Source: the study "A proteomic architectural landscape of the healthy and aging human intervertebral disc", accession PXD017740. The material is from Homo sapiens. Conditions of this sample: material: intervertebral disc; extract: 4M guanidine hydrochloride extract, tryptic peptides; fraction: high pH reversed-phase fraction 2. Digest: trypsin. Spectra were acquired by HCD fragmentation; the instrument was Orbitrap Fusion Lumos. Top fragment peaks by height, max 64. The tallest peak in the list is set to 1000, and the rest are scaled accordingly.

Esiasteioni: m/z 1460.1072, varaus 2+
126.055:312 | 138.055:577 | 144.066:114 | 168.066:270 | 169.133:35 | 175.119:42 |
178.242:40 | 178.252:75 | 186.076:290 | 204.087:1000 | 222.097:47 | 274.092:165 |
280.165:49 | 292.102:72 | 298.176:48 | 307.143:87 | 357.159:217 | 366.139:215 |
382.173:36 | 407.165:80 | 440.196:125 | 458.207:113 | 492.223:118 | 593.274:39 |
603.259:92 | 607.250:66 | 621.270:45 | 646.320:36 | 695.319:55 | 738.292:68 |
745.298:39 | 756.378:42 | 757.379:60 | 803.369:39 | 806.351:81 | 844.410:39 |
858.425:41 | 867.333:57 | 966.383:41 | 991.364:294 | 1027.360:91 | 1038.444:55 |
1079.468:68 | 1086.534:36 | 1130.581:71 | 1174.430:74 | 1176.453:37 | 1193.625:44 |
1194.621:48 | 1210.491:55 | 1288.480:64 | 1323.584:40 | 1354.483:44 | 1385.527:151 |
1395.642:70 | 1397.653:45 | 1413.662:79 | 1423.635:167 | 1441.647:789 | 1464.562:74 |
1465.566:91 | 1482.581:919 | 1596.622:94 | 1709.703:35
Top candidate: C[Carbamidomethyl]PVTYGQC[Carbamidomethyl]LMLNPPNFC[Carbamidomethyl]EMDGQC[Carbamidomethyl]K (confidence 0.99)
PTMs: carbamidomethylation on C1, carbamidomethylation on C8, carbamidomethylation on C17 and carbamidomethylation on C23
Molecular formula: C121H187N33O39S6
Calculated mass: 2918.1988 Da
Precursor error: +0.4 ppm
Matched intensity: 36%
Bond coverage: 18 of 23
Protein match: Antileukoproteinase (SLPI, P03973)
Position in protein: 89-112
Identified fragments: {"y2": 307.143, "y4": 492.223, "y5": 607.250, "y6": 738.292, "y7": 867.333, "y8": 1027.360, "y9": 1174.430, "y10": 1288.480, "y11": 1385.527, "y12": 1482.581, "y13": 1596.622, "y14": 1709.703, "b3": 357.159, "b4": 458.207, "b5": 621.270, "b7": 806.351, "b8": 966.383, "b9": 1079.468, "b11": 1323.584, "y12-H2O": 1464.562, "y12-NH3": 1465.566, "b4-H2O": 440.196, "b5-H2O": 603.259, "a5": 593.274, "PVT-H2O internal": 280.165, "PVT internal": 298.176, "PVTYGQ internal": 646.320, "PPNFC[Carbamidomethyl]E internal": 745.298}